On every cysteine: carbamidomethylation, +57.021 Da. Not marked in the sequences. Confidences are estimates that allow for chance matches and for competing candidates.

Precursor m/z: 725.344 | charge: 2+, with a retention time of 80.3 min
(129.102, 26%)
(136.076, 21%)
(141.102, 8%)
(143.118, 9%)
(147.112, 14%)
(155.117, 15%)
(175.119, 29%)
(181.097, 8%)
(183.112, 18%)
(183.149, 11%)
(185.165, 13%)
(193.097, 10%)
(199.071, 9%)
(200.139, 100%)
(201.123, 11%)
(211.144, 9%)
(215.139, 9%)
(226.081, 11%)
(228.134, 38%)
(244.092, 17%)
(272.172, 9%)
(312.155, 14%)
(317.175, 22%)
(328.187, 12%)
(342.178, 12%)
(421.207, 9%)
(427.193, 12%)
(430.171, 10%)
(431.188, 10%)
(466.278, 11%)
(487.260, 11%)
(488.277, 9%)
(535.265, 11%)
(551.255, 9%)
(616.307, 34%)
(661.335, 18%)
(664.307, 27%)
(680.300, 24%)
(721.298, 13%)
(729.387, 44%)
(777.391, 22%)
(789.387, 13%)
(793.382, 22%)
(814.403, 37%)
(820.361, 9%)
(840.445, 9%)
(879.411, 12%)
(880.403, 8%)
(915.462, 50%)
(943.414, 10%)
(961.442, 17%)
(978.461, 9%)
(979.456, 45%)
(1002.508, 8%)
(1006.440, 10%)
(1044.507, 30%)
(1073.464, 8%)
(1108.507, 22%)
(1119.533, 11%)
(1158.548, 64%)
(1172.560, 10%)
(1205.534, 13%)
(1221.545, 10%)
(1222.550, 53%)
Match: NINEWIQ[+0.9840]M[+15.9949]QTR 50%; alternatively NINEW[+15.9949]IQ[+0.9840]MQTR 45%
Observed mass: 1448.673 Da
Matched peaks, taking the likeliest candidate: 175.119 y1 +R; 551.255 y4 +M[+15.9949]QT; 680.300 y5 +Q[+0.9840]; 793.382 y6 +I; 979.456 y7 +W; 1108.507 y8 +E; 1222.550 y9 +N; 228.134 b2 +NI; 342.178 b3 +N; 487.260 y4-CH4SO; 616.307 y5-CH4SO; 729.387 y6-CH4SO; 915.462 y7-CH4SO; 961.442 y7-H2O; 1044.507 y8-CH4SO; 1158.548 y9-CH4SO; 1205.534 y9-NH3; 200.139 a2; 430.171 internal-NEW

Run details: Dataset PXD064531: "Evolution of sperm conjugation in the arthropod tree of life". Conditions of this sample: organism: Cuerna striata; material: spermatostyles (pooled from several males); extract: SDS-PAGE gel slice, in-gel tryptic digest; fraction: gel slice 3. Protease: trypsin. Note that the instrument was Orbitrap Fusion Lumos.